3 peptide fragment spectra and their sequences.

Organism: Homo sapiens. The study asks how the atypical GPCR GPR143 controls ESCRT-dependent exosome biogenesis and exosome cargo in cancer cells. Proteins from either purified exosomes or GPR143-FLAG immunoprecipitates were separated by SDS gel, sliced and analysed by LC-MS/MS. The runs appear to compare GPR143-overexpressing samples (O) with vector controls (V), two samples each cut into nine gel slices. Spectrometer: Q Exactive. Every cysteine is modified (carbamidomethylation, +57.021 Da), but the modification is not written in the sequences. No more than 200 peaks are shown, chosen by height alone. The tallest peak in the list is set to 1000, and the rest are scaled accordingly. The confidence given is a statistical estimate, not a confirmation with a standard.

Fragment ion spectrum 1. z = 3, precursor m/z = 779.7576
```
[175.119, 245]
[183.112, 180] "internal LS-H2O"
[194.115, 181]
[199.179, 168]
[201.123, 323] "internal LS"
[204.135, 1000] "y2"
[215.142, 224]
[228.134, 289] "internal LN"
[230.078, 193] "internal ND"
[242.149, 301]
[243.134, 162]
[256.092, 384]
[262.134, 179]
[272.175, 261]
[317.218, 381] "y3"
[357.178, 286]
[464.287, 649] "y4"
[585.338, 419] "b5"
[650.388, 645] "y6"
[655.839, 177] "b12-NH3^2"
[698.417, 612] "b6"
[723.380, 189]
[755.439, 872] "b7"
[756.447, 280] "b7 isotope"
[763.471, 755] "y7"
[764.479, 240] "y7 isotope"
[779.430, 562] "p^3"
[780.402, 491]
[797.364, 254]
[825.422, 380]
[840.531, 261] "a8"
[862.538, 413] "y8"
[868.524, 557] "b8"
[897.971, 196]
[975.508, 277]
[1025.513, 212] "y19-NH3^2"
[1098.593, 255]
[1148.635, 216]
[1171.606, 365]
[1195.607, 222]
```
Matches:
1. RLSEVLGLNDETM[+15.9949]VLSVFIGK with an M+1 precursor	secure, 99%

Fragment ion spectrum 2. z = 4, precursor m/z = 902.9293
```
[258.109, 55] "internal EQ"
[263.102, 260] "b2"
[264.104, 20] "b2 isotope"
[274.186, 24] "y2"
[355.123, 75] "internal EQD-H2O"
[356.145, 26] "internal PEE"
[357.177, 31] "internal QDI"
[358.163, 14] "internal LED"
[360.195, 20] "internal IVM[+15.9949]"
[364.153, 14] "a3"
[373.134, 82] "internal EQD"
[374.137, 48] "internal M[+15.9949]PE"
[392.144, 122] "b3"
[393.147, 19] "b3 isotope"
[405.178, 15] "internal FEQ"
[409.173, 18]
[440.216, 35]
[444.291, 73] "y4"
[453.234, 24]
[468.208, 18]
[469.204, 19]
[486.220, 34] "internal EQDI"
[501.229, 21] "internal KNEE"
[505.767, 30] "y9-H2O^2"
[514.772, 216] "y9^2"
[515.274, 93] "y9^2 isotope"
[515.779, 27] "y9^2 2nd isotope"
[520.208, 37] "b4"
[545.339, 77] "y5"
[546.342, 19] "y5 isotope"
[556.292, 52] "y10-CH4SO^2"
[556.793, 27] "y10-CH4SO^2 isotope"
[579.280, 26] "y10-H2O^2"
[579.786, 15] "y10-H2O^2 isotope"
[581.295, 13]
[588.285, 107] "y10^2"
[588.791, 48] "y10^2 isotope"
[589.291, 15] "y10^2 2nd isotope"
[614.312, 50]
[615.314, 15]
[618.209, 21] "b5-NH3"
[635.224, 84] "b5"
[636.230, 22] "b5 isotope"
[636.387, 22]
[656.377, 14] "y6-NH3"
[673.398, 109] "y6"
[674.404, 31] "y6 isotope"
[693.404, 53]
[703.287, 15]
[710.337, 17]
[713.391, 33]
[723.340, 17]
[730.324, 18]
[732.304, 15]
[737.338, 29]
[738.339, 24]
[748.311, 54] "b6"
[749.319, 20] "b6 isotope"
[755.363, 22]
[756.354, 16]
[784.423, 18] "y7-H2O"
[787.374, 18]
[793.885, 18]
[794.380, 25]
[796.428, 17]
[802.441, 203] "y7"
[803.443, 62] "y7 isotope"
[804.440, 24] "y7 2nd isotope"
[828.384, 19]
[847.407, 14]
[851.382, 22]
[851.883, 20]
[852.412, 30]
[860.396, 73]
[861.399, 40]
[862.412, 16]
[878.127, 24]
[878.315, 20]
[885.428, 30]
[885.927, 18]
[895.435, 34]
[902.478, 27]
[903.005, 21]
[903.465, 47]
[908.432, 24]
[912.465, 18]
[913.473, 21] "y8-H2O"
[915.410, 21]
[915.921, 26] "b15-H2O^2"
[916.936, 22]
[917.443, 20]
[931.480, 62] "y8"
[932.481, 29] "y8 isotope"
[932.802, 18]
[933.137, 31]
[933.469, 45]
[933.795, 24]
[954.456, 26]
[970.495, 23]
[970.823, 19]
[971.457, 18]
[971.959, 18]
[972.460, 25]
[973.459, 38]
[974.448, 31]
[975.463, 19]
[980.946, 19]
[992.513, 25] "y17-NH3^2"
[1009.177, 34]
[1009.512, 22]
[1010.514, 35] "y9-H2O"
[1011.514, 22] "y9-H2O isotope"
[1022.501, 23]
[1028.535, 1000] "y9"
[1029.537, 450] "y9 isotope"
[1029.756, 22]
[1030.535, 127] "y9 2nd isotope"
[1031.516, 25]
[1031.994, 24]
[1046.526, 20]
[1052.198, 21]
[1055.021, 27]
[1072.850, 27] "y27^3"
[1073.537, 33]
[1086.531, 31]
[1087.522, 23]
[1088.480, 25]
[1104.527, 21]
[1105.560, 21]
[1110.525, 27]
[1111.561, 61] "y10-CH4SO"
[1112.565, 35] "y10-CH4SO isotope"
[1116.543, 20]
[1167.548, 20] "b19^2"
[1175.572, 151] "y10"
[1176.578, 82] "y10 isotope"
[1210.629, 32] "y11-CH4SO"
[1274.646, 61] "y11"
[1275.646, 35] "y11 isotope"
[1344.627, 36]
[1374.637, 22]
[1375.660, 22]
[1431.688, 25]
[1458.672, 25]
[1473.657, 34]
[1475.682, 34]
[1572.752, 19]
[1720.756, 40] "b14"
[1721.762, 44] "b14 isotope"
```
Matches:
1. DFEQDILEDMYHAIKNEEIVM[+15.9949]PEEQTGLVR with an M+1 precursor	probable, 95%

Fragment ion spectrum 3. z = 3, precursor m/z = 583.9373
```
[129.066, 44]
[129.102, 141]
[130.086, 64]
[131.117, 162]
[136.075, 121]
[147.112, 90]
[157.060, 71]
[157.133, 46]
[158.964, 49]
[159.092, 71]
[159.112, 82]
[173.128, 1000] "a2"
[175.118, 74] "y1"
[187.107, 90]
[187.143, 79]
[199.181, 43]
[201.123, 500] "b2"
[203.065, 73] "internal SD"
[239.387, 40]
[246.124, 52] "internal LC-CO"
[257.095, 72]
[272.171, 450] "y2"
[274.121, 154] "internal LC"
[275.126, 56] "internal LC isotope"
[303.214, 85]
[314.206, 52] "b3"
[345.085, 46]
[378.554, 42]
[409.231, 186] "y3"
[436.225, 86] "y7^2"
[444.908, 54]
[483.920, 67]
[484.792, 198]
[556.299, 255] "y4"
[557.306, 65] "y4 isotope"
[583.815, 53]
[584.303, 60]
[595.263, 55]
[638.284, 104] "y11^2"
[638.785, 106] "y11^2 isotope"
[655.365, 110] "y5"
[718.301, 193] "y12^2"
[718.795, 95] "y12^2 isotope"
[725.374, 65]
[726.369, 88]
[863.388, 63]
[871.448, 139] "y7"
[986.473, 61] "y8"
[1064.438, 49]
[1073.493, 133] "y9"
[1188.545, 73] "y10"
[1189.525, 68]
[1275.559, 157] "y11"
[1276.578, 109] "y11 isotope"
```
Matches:
1. SILCSDSDSEVFHPR with an M+1 precursor	secure, 99%